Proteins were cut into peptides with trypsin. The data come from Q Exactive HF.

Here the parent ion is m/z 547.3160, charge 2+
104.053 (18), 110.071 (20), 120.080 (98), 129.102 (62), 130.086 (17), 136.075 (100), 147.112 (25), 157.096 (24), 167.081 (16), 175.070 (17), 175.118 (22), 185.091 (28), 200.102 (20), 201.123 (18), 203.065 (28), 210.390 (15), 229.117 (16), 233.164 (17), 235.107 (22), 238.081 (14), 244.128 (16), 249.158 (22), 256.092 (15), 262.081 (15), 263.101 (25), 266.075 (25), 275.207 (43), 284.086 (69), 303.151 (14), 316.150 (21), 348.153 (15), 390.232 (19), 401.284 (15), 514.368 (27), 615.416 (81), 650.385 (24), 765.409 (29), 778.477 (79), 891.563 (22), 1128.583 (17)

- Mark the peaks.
  - y1, 175.118
- y3, 401.284
- y4, 514.368
- y5, 615.416
- y6, 778.477
- y7, 891.563
- b2, 203.065
- b3, 316.150
- a2, 175.070
- immonium Y, 136.075

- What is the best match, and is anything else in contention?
  SDLYTILLR (confidence 99%)

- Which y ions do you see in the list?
  y1, y3, y4, y5, y6 and y7.